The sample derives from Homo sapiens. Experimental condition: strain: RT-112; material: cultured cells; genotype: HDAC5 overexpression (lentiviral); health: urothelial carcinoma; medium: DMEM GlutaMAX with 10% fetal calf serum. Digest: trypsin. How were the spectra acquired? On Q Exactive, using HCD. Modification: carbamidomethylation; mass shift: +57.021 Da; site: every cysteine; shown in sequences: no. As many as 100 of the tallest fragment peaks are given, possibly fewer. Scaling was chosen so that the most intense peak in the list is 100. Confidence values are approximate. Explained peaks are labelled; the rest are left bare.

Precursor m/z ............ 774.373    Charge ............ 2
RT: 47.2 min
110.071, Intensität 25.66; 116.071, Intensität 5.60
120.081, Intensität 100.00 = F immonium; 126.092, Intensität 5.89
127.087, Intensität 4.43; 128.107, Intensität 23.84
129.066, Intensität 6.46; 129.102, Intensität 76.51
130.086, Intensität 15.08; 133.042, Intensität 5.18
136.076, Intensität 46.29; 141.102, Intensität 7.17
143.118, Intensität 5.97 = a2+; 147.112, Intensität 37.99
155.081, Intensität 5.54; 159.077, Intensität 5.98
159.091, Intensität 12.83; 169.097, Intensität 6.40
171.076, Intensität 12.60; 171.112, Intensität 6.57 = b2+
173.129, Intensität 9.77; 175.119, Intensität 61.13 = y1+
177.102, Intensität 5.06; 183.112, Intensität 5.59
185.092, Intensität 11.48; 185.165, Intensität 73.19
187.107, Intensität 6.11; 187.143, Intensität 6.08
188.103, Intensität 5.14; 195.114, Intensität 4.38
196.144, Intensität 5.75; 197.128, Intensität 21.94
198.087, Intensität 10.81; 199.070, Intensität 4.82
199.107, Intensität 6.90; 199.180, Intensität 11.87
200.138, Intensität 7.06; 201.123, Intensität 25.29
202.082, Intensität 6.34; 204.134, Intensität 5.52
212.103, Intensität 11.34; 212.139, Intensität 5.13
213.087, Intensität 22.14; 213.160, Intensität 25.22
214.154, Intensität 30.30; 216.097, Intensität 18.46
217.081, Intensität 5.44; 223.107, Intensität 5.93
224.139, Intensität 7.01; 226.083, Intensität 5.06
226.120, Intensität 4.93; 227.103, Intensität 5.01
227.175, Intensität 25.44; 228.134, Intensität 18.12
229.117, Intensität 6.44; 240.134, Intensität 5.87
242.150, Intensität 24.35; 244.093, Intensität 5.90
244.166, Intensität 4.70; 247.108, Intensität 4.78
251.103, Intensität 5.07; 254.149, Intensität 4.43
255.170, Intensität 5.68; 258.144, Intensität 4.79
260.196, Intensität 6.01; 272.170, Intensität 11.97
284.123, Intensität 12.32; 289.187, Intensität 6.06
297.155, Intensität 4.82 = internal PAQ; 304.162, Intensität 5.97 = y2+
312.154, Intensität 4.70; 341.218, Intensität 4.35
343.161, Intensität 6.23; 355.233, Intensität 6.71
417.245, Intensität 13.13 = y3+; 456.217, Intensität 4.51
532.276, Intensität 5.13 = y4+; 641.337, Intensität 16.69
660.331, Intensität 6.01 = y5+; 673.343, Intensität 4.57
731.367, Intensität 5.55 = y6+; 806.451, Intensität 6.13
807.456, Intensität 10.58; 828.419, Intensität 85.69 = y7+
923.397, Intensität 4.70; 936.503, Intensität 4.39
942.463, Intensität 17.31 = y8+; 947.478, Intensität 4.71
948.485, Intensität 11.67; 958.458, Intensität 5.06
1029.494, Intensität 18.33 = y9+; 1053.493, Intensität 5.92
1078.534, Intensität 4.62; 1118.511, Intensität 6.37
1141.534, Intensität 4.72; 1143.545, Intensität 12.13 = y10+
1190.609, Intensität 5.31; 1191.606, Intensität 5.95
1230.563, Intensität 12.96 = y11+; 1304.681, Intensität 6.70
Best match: LGFSNSNPAQDLER
Est. probability: 0.99
Other candidates: none close
Mods: none
Chemical formula: C65H102N20O24
Matched intensity: 27%
Cleavages seen: 12 of 13
Source protein: Engulfment and cell motility protein 3 (ELMO3, Q96BJ8)
Residues the ladder does not order: L1-G2